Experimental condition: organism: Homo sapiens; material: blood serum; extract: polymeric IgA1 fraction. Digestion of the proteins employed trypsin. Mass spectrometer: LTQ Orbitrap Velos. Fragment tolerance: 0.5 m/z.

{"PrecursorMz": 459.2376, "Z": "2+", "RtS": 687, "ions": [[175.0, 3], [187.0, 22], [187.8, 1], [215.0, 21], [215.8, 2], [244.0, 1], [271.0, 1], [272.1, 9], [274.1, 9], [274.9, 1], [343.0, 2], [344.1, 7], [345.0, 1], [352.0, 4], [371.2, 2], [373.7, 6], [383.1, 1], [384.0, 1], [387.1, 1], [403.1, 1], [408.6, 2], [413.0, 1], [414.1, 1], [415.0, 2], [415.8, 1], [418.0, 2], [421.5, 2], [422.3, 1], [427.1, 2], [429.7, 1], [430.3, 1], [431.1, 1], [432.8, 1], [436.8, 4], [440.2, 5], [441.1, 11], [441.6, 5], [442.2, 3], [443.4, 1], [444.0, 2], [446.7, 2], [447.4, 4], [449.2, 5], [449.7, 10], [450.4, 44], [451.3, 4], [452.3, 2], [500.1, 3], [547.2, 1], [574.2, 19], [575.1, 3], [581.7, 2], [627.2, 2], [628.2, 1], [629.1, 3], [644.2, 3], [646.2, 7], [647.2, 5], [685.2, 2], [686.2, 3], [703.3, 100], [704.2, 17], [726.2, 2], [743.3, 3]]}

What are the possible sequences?
TLENGEVR
Estimated confidence: 99%

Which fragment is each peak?
  175.0 y1
  274.1 y2
  574.2 y5
  703.3 y6
  215.0 b2
  344.1 b3
  644.2 b6
  743.3 b7
  686.2 y6-NH3
  440.2 b4-H2O
  441.1 b4-NH3
  627.2 b6-NH3
  726.2 b7-NH3
  187.0 a2
  450.4 prec-H2O^2
  575.1 y5 iso1
  704.2 y6 iso1

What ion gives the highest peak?
m/z 703.3 is due to y6, that is, the last 6 residues (ENGEVR), charge 1+.

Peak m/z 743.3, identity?
The identity of the m/z 743.3 peak is b7: the first 7 residues (TLENGEV), charge 1+.